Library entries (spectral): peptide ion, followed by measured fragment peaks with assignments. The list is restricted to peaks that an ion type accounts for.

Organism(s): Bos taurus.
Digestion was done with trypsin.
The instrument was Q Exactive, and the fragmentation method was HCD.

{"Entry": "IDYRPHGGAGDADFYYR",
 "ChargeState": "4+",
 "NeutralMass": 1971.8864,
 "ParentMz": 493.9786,
 "MZ": [501.246, 570.265, 338.182, 663.296, 648.314, 175.118, 605.781, 782.390, 201.123, 244.093, 512.750, 484.236, 321.157],
 "y": [100, 91, 71, 54, 45, 37, 23, 17, 16, 15, 15, 14, 11],
 "ion": ["y3", "b11²⁺", "y2", "b13²⁺", "y4", "y1", "b12²⁺", "b6", "a2", "int AGD", "b10²⁺", "b9²⁺", "y2-NH3"]}
Confidence: 0.99

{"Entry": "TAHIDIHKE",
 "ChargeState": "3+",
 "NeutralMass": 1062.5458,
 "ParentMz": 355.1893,
 "MZ": [263.653, 145.097, 413.215, 366.178, 446.239, 276.156, 310.150, 297.828, 538.262, 481.752, 754.410, 641.329, 207.111, 173.092, 479.258, 321.505, 520.252, 259.129, 292.140, 322.185],
 "y": [100, 91, 88, 83, 61, 56, 42, 40, 39, 37, 35, 33, 26, 23, 21, 20, 16, 14, 14, 14],
 "ion": ["y4²⁺", "a2", "y3", "int HID", "y7²⁺", "y2", "b3", "y7³⁺", "b5", "y8²⁺", "y6", "y5", "y3²⁺", "b2", "int HIDI", "y8³⁺", "b5-H2O", "y2-NH3", "b3-H2O", "int AHI"]}
Confidence: 0.99